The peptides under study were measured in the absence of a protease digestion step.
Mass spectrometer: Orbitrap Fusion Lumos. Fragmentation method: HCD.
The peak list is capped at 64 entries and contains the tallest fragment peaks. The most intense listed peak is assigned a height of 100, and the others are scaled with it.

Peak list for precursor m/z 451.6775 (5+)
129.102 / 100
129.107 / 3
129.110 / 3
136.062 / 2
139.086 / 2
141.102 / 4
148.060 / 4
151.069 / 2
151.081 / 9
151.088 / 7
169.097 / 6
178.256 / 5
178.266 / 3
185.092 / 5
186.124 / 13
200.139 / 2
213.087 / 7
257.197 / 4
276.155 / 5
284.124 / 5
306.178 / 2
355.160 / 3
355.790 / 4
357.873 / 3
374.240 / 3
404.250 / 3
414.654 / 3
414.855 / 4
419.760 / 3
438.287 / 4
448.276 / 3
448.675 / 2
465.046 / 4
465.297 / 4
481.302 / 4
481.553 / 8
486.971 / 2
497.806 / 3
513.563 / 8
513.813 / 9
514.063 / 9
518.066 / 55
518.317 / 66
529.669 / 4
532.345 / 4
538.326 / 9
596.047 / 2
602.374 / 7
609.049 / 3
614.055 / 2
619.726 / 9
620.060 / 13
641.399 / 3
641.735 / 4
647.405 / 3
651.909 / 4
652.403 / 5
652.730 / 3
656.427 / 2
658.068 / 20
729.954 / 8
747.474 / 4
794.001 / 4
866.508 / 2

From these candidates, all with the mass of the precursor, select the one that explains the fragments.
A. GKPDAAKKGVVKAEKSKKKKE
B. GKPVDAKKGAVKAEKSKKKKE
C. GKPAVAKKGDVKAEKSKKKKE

(A)

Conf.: high
Peak annotations: 148.06 [y1], 169.10 [b2-NH3], 186.12 [b2], 276.16 [y2], 284.12 [int. PDA], 355.16 [int. PDAA], 374.24 [y6^2], 404.25 [y3], 414.65 [y19^5], 414.86 [y19^5+i], 438.29 [y7^2], 448.28 [parent-NH3^5], 486.97 [y13^3], 529.67 [y14^3], 532.35 [y4], 538.33 [y9^2], 596.05 [y16^3], 602.37 [y10^2], 619.73 [y17^3], 620.06 [y17^3+i], 651.91 [y11^2], 658.07 [y18^3], 729.95 [y13^2], 747.47 [y6], 794.00 [y14^2]